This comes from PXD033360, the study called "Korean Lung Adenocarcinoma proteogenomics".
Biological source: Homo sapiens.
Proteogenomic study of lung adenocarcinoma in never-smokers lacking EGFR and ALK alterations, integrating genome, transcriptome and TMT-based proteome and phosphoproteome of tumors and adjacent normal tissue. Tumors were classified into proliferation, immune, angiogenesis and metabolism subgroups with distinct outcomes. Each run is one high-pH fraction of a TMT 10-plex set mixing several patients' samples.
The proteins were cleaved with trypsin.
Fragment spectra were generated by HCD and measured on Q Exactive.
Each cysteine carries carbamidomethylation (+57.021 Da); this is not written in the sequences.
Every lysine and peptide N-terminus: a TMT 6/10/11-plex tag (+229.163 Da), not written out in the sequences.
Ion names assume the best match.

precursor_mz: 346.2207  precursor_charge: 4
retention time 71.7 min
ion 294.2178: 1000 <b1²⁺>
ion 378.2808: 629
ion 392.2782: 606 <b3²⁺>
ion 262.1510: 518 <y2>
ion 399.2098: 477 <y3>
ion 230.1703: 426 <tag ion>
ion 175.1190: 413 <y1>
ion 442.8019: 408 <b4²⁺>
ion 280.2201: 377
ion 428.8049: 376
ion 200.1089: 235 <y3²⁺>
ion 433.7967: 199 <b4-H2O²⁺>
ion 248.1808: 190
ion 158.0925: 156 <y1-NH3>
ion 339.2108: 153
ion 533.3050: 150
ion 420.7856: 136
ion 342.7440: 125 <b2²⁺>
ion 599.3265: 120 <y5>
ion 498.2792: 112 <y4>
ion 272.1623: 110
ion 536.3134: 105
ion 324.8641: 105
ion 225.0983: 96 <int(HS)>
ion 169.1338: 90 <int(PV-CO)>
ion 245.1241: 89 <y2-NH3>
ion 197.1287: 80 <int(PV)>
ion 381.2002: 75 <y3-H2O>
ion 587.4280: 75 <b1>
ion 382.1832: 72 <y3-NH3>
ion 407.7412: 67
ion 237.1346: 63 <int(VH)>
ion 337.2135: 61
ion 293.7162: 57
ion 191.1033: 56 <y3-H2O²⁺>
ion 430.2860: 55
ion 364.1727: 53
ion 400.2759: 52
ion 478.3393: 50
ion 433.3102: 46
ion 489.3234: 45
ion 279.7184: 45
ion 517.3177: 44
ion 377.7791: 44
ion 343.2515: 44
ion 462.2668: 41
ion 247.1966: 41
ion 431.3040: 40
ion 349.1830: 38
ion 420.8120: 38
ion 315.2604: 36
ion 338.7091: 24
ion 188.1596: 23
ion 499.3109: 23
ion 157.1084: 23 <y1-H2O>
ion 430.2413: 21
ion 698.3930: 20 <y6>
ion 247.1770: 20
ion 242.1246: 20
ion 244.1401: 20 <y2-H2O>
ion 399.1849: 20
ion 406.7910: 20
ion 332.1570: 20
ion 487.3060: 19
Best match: KPVTVHSR, probability 0.99
Modifications: only the fixed ones
Calculated mass: 1380.8607 Da
Bonds covered: 7 of 7
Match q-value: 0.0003
Species: Homo sapiens
Residues whose order the peaks leave open: none